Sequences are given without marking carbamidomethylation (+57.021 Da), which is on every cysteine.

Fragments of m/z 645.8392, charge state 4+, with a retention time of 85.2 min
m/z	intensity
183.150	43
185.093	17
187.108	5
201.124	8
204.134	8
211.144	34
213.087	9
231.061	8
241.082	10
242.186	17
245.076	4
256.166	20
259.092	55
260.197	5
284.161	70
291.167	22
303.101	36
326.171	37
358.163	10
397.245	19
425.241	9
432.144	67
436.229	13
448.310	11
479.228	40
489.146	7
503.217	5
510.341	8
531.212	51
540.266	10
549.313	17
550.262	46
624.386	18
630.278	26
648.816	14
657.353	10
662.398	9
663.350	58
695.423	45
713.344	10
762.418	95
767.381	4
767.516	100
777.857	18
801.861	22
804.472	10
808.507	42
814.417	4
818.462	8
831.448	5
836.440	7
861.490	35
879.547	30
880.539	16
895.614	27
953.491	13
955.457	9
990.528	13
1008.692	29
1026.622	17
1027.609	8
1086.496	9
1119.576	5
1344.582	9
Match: [Delta:H(2)C(2)]-LADVDKDGLLDDEEFALANHLIK
Probability correct: 0.85
Monoisotopic mass: 2579.3119 Da
Mass error: +6.1 ppm
Explained intensity: 30%
Backbone bonds with an ion: 14 of 22
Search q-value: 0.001
Stretches of unproven order: L1-A2, K6-L9, L10-D12, H20-L21, I22-K23
Assignments:
183.150 a2+
211.144 b2+
242.186 y2-H2O+
256.166 int ALA
260.197 y2+
326.171 b3+
397.245 a4+
425.241 b4+
436.229 int LANH
489.146 int DDEE
510.341 y4+
540.266 b5+
624.386 y5+
648.816 b12++
695.423 y6+
713.344 b13++
777.857 b14++
808.507 y7+
814.417 y14++
879.547 y8+
953.491 b9+
1026.622 y9+
1119.576 y20-NH3++

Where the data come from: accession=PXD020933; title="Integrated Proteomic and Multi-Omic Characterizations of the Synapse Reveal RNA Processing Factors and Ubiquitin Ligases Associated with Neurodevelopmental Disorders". Species listed for the study: Homo sapiens and Mus musculus. Sample conditions: strain: hiPSC-derived induced neurons; material: induced neurons; time: 3 weeks; extract: postsynaptic density fraction. For digestion, trypsin was used. Data were collected with HCD fragmentation on Q Exactive.